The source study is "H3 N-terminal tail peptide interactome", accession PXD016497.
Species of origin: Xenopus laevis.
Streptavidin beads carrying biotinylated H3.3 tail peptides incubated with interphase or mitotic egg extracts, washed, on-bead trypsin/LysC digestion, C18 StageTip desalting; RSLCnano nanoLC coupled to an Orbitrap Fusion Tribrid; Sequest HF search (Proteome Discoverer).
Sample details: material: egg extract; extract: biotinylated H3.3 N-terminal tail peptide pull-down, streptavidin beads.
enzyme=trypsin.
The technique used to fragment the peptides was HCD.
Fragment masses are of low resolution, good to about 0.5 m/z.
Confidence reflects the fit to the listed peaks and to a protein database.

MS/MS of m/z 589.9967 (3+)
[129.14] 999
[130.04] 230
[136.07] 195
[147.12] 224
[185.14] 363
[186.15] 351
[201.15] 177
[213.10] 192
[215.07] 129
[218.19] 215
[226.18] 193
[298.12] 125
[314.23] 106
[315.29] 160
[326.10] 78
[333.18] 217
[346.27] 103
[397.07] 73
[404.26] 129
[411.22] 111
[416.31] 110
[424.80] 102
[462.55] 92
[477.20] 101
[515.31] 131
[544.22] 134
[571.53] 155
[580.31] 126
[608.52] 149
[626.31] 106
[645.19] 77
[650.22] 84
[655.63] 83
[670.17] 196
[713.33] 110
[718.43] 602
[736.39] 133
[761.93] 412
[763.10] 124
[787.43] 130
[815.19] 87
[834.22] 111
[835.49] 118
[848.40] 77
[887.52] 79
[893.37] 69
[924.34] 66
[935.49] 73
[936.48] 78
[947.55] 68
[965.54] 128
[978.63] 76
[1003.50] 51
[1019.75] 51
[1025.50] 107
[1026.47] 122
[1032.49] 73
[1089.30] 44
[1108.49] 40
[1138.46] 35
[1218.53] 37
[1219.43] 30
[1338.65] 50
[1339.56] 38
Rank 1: GKFPSLLTHNENLVAK
Reliability: confident, 99%
Modifications: none
Calculated monoisotopic mass: 1766.9679 Da
Matched intensity: 34%
Bonds covered: 7 of 15
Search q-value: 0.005
Precursor neutral mass: 1766.968 Da
Order taken from the database: G1-F3, P4-S5, T8-H9, N10-E11, N12-V14
Peak assignments:
129.14,y1-H2O
147.12,y1
201.15,y2-NH3
218.19,y2
333.18,b3
544.22,y5
626.31,y11++
670.17,y12++ or b12++
718.43,y13++
787.43,y7
1025.50,y9